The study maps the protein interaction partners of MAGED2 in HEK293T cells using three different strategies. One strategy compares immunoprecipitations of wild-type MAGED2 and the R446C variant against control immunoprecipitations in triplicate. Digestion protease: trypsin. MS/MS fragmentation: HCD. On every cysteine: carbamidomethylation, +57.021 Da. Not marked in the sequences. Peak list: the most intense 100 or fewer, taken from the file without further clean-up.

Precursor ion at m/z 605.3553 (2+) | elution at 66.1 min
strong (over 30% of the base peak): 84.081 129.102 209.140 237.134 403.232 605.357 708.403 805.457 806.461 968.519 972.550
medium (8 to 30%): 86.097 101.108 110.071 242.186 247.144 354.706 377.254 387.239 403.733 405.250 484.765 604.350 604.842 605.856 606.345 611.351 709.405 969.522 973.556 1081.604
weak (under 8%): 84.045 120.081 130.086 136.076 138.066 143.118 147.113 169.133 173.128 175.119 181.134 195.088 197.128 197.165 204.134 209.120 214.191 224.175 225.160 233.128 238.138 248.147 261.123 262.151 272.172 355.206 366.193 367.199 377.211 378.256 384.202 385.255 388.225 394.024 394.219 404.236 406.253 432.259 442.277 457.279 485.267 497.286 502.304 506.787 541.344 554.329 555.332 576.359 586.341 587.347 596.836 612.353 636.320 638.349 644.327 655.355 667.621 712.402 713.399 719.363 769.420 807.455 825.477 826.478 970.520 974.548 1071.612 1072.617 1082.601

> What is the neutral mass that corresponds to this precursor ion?
Multiplying (m/z − 1.00728) by 2 gives a neutral mass of 1208.696 Da.

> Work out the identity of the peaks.
175.12 [y1], 272.17 [y2], 385.26 [y3], 611.35 [y5], 708.40 [y6], 354.71 [y6++], 805.46 [y7], 403.23 [y7++], 968.52 [y8], 484.77 [y8++], 1081.60 [y9], 242.19 [b2], 405.25 [b3], 502.30 [b4], 224.18 [b2-H2O], 225.16 [b2-NH3], 387.24 [b3-H2O], 388.23 [b3-NH3], 101.11 [a1], 214.19 [a2], 377.25 [a3], 596.84 [parent-NH3++], 605.36 [parent++], 233.13 [internal YP-CO], 261.12 [internal YP], 84.05 [imm(E-H2O)], 84.08 [imm(K-NH3)], 86.10 [imm(L/I)], 136.08 [imm(Y)], 355.21 [y6++ isotope], 378.26 [a3 isotope], 403.73 [y7++ isotope], 404.24 [y7++ 2nd isotope], 406.25 [b3 isotope], 485.27 [y8++ isotope], 605.86 [parent++ isotope], 612.35 [y5 isotope], 709.41 [y6 isotope], 806.46 [y7 isotope], 969.52 [y8 isotope], 970.52 [y8 2nd isotope], 1082.60 [y9 isotope]

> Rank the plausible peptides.
KIYPPPELPR
Posterior probability: 99%
Other possibilities: none in contention

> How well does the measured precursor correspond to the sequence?
Using the theoretical m/z of 605.3531, one obtains an error of +3.6 ppm.

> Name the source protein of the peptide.
G patch domain-containing protein 1 (GPATCH1, Q9BRR8), residues 360 to 369.

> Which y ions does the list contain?
y1, y2, y3, y5, y6, y7, y8 and y9.

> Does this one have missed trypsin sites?
Missed cleavages: 1; C-terminal to K1.